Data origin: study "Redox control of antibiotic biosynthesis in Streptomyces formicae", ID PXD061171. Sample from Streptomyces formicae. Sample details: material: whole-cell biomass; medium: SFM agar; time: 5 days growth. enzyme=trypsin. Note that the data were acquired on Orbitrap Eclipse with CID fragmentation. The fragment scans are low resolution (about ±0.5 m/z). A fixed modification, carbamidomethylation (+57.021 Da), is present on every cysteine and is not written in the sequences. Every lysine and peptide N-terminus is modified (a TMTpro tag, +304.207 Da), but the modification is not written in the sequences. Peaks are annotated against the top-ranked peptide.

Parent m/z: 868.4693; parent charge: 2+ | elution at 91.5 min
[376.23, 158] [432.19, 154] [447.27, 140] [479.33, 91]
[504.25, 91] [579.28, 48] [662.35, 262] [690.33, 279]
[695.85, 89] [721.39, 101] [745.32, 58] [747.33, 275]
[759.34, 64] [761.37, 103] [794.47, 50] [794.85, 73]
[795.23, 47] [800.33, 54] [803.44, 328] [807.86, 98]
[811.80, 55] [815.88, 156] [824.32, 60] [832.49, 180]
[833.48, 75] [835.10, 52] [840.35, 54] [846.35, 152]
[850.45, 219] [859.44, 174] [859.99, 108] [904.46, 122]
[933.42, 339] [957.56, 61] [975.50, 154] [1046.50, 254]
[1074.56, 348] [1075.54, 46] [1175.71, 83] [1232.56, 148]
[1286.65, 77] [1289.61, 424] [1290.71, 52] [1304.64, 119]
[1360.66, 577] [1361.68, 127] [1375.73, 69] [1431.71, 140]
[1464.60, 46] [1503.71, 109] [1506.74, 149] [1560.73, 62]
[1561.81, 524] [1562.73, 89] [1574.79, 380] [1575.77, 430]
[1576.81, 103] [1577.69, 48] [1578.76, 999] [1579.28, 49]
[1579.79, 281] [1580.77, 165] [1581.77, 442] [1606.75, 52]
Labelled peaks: 376.23 = b1, 432.19 = y4, 447.27 = b2, 504.25 = b3, 662.35 = y6 or a4, 690.33 = b4, 761.37 = y7, 803.44 = b5, 832.49 = y8, 833.48 = y8 M+1, 859.44 = prec-H2O++, 904.46 = b6, 933.42 = y9, 957.56 = b7-H2O, 975.50 = b7, 1046.50 = y10, 1074.56 = b8, 1075.54 = b8 M+1, 1175.71 = b9, 1232.56 = y11, 1286.65 = b10-H2O, 1289.61 = y12, 1290.71 = y12 M+1, 1304.64 = b10, 1360.66 = y13, 1361.68 = y13 M+1, 1375.73 = b11, 1561.81 = b13, 1562.73 = b13 M+1
Sequence: AAGWLTAVTEAADR (99%)
Mods: only the fixed ones
Elemental formula: C70[13C]7H123N19[15N]2O24
Precursor mass error: +0.9 ppm
Intensity explained: 51%
Cleavages seen: 12 of 13
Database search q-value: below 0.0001
Taxon: Streptomyces formicae